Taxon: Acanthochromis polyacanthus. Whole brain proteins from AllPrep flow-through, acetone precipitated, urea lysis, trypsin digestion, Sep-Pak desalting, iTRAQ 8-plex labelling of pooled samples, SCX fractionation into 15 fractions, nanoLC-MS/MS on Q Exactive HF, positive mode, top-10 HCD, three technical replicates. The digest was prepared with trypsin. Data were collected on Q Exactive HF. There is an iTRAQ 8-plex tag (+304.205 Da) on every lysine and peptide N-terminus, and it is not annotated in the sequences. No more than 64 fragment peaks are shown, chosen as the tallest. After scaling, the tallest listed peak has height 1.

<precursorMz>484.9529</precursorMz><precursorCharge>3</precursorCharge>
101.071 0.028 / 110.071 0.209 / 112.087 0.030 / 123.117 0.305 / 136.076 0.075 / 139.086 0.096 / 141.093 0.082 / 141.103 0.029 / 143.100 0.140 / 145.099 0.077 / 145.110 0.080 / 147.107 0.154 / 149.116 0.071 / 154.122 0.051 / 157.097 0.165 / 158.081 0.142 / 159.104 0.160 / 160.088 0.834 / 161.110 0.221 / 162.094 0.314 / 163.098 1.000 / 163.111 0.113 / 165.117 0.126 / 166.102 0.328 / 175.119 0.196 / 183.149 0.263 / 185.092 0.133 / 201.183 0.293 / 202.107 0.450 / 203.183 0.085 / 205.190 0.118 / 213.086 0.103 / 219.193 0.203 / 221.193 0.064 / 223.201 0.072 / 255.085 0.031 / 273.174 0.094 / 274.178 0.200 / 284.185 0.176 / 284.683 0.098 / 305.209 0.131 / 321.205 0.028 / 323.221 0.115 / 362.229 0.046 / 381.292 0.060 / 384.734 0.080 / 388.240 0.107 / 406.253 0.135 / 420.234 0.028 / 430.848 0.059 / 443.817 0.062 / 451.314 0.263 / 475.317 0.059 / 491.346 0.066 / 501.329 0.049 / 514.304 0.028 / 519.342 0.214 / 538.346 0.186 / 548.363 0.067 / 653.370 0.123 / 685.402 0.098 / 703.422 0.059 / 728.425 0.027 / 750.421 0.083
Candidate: TLPSPDSK, probability 90%
Chemical formula: C50[13C]14H109N15[15N]2O20
Matched intensity: 14%
Backbone bonds with an ion: 6 of 7
Peak assignments:
* 451.314 = y1
* 519.342 = b2
* 538.346 = y2
* 406.253 = b1
* 305.209 = whole tag
* 653.370 = y3
* 750.421 = y4
* 491.346 = a2
* 703.422 = b4
* 501.329 = b2-H2O